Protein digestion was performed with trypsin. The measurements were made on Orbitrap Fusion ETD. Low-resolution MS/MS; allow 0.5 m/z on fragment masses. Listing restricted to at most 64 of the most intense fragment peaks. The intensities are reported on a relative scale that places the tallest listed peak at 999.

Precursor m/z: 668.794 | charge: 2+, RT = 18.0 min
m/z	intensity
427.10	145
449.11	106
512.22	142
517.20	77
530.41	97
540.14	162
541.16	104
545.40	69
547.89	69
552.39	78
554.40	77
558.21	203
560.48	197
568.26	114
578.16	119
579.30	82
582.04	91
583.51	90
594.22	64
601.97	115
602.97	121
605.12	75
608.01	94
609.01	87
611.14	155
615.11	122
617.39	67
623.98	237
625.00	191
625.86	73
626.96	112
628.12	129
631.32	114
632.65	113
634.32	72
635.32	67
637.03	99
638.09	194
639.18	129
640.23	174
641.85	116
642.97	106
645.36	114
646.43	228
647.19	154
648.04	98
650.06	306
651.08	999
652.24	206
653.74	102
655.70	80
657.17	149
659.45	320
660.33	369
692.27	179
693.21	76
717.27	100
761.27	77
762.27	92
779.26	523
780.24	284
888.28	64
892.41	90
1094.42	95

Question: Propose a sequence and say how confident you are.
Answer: ELSDISNENC[+57.0215]R
Assignment confidence: firm, 99%

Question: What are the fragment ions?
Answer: 779.26 (y6); 659.45 (precursor-H2O 2+); 780.24 (y6 13C); 558.21 (b5); 692.27 (y5); 540.14 (b5-H2O); 427.10 (b4-H2O); 578.16 (y4); 645.36 (b6); 449.11 (y3); 1094.42 (y9); 762.27 (y6-NH3); 892.41 (y7); 761.27 (y6-H2O); 693.21 (y5 13C); 547.89 (y9 2+); 617.39 (a6); 888.28 (b8)

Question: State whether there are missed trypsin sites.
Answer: No.